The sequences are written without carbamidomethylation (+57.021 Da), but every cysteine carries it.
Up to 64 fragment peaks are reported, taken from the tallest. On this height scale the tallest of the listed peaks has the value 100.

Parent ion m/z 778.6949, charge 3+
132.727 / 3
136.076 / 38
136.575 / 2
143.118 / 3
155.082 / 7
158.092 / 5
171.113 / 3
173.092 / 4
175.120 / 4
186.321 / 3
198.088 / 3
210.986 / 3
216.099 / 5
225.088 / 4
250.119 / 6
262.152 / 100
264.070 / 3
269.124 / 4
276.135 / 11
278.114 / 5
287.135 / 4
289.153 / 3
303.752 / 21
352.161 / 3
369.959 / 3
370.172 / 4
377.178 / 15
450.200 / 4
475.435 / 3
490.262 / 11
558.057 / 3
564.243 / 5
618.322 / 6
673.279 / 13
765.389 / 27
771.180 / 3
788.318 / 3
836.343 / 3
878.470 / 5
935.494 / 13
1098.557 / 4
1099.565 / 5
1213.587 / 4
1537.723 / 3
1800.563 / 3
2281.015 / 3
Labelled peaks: 175.120 (y1), 262.152 (y2), 377.178 (y3), 490.262 (y4), 618.322 (y5), 765.389 (y6), 878.470 (y7), 935.494 (y8), 1098.557 (y9), 1213.587 (y10), 173.092 (b2), 287.135 (b3), 450.200 (b4), 564.243 (b5), 158.092 (y1-NH3), 155.082 (b2-H2O), 269.124 (b3-H2O), 788.318 (b8-NH3), 143.118 (internal GI-CO), 171.113 (internal GI), 198.088 (internal TN-H2O), 216.099 (internal TN), 250.119 (internal NY-CO), 276.135 (internal FQ), 278.114 (internal NY), 370.172 (internal PGSQ), 136.076 (imm. Y), 1099.565 (y9 M+1)
Suggested sequence: ATNYNPGSQSTDYGIFQIN(deam)SR (very high, 99%)
Mods: deamidation on N19
Molecular formula: C100H148N28O37
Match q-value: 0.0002
Protein match: lysozyme (LYZ, F7CU94)
Position in protein: 60-80
Protein's organism: Equus caballus
Precursor neutral mass: 2333.063 Da

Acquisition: Sample: Equus caballus. Recorded for this sample: material: dental pulp of cheek tooth; extract: guanidine hydrochloride extract. The digesting enzyme was trypsin. Instrument = Q Exactive HF.